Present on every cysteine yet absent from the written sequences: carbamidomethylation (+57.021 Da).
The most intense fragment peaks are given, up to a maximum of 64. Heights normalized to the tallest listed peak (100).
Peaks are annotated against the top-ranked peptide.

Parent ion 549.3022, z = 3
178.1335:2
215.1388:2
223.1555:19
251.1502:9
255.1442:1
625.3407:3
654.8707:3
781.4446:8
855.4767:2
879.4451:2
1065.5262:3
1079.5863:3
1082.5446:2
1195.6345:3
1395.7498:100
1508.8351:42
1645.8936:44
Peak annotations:
| m/z | ion |
|---|---|
| 625.3407 | y5 |
| 781.4446 | y6 +R |
| 1082.5446 | y8 +WD |
| 1195.6345 | y9 +L |
| 1395.7498 | y11 +SL |
| 1508.8351 | y12 +I |
| 251.1502 | b2 +HI |
| 255.1442 | y2-NH3 |
| 879.4451 | y7-NH3 |
| 1065.5262 | y8-NH3 |
| 223.1555 | a2 |
| 1645.8936 | precursor |
Possible sequences:
  HISLLWDRPQQPR [almost certain]
Modified residues: none; Chemical formula: C74H116N24O19; Calculated mass: 1644.8849 Da; Cleavages seen: 6 of 12; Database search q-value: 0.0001; Protein: Sortilin-related receptor (LOC113495973, A0A7E5VR08); Organism: Trichoplusia ni; Neutral mass: 1644.885 Da

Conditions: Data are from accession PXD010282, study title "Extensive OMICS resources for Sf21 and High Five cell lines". Species listed for the study: Spodoptera frugiperda and Trichoplusia ni. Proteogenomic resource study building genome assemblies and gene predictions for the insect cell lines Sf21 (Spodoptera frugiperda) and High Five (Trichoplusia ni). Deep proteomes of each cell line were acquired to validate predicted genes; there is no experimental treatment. Sample conditions: strain: High Five; material: cells; extract: tryptic peptides, high pH reversed-phase prefractionated; method: MaxQuant Andromeda peak list, HCD FTMS. The protease here was trypsin. Processing: isotope clusters collapsed and converted to charge 1; other peaks left as measured.